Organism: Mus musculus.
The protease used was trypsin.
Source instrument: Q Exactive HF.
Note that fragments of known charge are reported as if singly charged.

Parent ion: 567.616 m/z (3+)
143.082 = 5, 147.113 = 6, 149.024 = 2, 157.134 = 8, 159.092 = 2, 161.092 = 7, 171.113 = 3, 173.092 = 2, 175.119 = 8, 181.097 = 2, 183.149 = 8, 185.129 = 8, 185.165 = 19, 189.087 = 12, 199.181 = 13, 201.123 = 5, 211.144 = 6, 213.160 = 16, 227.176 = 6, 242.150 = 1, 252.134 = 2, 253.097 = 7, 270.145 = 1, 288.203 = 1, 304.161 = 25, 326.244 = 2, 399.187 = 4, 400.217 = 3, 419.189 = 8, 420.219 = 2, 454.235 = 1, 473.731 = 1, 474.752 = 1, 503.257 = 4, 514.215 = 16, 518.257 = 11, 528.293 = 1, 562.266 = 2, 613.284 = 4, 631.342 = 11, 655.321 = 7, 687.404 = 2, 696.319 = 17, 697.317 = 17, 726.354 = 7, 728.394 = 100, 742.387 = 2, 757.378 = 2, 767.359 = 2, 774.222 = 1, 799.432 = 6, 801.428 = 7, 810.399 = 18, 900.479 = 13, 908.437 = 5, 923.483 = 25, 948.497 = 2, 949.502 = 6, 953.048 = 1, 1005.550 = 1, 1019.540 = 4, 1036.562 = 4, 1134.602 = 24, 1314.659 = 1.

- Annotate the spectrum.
  161.092 a2 | 175.119 y1 | 189.087 b2 | 252.134 int. PTA-18 | 270.145 int. PTA | 304.161 y2 | 399.187 int. PTAE | 400.217 y7^2 | 419.189 y3 | 514.215 int. PTAED | 518.257 y4 | 613.284 int. PTAEDV | 631.342 y5 | 728.394 y6 | 799.432 y7 | 900.479 y8 | 1314.659 y12

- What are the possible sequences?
  STPTAEDVTAPLVDER
ID confidence: very strong, 99%

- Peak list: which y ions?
  y1, y2, y3, y4, y5, y6, y7, y8 and y12.

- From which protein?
  Microtubule-associated protein tau (Mapt, P10637), residues 57 to 72.